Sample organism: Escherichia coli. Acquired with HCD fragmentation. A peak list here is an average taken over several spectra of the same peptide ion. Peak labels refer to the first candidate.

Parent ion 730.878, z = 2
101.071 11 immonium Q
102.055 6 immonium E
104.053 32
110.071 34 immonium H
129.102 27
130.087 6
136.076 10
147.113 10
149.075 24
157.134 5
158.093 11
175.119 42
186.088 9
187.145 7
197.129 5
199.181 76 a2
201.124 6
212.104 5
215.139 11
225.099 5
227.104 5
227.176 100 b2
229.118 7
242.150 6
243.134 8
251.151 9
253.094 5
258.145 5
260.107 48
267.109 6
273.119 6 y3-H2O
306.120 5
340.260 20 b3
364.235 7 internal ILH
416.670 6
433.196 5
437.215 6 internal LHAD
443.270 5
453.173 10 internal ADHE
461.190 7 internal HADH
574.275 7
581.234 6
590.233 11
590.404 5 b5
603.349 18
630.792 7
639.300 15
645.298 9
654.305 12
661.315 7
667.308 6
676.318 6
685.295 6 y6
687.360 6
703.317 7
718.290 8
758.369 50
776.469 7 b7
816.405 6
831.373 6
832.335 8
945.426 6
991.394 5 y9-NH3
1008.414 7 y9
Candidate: ILILHADHEQNAS
Estimated confidence: probable
Mods: none; Share of listed intensity explained: 37%; Backbone bonds with an ion: 5 of 12